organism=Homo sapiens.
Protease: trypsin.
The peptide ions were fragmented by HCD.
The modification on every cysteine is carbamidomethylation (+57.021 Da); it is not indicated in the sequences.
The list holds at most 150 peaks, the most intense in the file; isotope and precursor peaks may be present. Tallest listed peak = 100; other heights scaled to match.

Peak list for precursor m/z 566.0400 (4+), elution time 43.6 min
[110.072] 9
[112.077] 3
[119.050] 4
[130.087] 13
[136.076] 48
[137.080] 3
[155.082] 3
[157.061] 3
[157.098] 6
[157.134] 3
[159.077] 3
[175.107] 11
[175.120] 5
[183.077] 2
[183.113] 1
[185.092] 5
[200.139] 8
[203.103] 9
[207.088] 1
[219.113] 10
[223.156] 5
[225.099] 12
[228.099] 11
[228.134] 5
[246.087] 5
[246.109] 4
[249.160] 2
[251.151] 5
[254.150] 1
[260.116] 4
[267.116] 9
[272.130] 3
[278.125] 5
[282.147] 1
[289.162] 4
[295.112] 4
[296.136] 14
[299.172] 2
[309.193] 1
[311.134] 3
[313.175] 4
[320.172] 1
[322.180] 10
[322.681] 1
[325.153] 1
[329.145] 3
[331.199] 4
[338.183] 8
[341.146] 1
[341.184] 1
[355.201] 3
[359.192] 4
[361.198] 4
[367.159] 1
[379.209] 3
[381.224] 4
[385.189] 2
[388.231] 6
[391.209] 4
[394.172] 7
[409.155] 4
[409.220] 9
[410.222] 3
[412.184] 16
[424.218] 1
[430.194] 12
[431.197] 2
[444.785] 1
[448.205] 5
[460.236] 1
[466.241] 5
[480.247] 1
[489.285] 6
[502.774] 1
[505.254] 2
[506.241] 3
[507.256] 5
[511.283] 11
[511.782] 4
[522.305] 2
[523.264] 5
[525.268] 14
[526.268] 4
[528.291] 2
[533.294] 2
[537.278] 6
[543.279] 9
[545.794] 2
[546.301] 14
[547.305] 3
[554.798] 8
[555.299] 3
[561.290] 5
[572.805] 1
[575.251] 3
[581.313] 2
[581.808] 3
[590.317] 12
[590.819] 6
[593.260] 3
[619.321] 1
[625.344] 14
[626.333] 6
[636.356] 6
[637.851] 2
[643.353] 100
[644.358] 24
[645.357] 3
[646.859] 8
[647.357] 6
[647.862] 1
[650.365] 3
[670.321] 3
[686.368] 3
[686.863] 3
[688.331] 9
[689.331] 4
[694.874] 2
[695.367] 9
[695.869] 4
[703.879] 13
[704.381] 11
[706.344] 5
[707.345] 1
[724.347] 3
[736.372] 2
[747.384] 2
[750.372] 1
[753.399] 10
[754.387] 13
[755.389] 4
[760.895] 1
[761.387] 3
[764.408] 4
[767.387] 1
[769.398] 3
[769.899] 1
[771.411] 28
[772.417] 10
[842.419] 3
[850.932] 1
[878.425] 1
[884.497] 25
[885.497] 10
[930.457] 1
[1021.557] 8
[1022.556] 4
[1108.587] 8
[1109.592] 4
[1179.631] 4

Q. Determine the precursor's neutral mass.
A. In daltons, 2260.131, from (m/z − 1.00728) × 4.

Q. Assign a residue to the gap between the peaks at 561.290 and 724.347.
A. The difference is 163.057, which corresponds to tyrosine (Y), residue mass 163.063.

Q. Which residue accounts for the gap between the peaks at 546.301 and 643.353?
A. The residue mass of proline (P) is 97.053, which matches the gap of 97.052.

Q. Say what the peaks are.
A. y1 +R (175.120), y2 +N (289.162), y3 +V (388.231), y4 +T (489.285), y5 +G (546.301), y6 +P (643.353), y6²⁺ (322.180), y7 +Q (771.411), y8 +I (884.497), y9 +H (1021.557), y9²⁺ (511.283), y10 +S (1108.587), y10²⁺ (554.798), y11 +A (1179.631), y11²⁺ (590.317), y12²⁺ +L (646.859), y13²⁺ +N (703.879), y14²⁺ +M (769.398), y15²⁺ +Y (850.932), b2 +TT (203.103), b5 +SSA (448.205), b6 +I (561.290), b7 +Y (724.347), y5-H2O (528.291), y6-H2O (625.344), y6-NH3 (626.333), y6-H2O²⁺ (313.175), y7-H2O (753.399), y7-NH3 (754.387), y9-NH3²⁺ (502.774), y10-H2O²⁺ (545.794), y11-H2O²⁺ (581.313), y11-NH3²⁺ (581.808), y12-H2O²⁺ (637.851), y13-H2O²⁺ (694.874), y13-NH3²⁺ (695.367), y14-NH3²⁺ (760.895), y15-NH3²⁺ (842.419), b2-H2O (185.092), b5-H2O (430.194), b6-H2O (543.279), b7-H2O (706.344), b17-NH3²⁺ (878.425), a2 (175.107), a6 (533.294), int PG (155.082), int SA (159.077), int NL-CO (200.139), int SH-H2O (207.088), int HI-CO (223.156), int SH (225.099), int SSA-H2O (228.099), int NL (228.134), int SSA (246.109), int HI (251.151), int YM-CO (267.116), int ASH-H2O (278.125), int YM (295.112), int ASH (296.136), int NLA (299.172), int SHI-H2O (320.172), int SHI (338.183), int PGTV (355.201), int SSAI (359.192), int HIQ (379.209), int YMN (409.155), int LASH (409.220), int SHIQ (466.241), imm H (110.072), imm Y (136.076), imm Y 13C (137.080), y6²⁺ 13C (322.681), int LASH 13C (410.222), b5-H2O 13C (431.197), y9²⁺ 13C (511.782), y5 13C (547.305), y10²⁺ 13C (555.299), y11²⁺ 13C (590.819), y6 13C (644.358), y6 13C2 (645.357), y12²⁺ 13C (647.357), y12²⁺ 13C2 (647.862), y13-NH3²⁺ 13C (695.869), y13²⁺ 13C (704.381), b7-H2O 13C (707.345), y7-NH3 13C (755.389), y14²⁺ 13C (769.899), y7 13C (772.417), y8 13C (885.497), y9 13C (1022.556), y10 13C (1109.592)

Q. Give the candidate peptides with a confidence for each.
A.
#1 TTSSAIYMNLASHIQPGTVNR 99%

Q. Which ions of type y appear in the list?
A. y1, y2, y3, y4, y5, y6, y7, y8, y9, y10, y11, y12, y13, y14 and y15.

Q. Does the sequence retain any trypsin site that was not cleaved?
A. No.

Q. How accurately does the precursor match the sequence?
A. The expected m/z is 566.0390, making the error +1.7 ppm.

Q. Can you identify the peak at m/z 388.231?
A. m/z: 388.231 | Ion: y3 | Description: the last 3 residues (VNR), charge 1+